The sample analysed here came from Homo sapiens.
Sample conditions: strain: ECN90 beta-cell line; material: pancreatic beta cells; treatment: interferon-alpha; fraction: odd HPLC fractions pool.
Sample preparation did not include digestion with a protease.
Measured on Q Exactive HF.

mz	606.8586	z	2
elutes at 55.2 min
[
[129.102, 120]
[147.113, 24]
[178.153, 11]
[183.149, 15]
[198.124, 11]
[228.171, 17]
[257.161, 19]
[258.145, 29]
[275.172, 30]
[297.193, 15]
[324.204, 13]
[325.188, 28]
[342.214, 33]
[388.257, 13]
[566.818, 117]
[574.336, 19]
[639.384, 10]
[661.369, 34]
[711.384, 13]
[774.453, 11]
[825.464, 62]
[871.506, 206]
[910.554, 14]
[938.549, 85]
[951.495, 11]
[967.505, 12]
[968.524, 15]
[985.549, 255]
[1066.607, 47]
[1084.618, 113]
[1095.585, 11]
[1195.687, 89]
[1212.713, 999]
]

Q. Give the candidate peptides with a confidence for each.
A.
1. KVNPLSWIQK: secure

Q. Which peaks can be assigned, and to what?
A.
129.102 y1-H2O
147.113 y1
228.171 b2
257.161 y2-H2O
258.145 y2-NH3
275.172 y2
324.204 b3-H2O
325.188 b3-NH3
342.214 b3
388.257 y3
574.336 y4
639.384 b6
661.369 y5
774.453 y6
825.464 b7
871.506 y7
910.554 a8
938.549 b8
968.524 y8-NH3
985.549 y8
1066.607 b9
1084.618 y9
1212.713 precursor

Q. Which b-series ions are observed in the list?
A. b2, b3, b6, b7, b8 and b9.

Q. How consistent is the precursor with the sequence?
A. Calculation gives m/z 606.8586, hence an error of 0.0 ppm.

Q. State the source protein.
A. Disco-interacting protein 2 homolog C (DIP2C, Q9Y2E4), residues 571 to 580.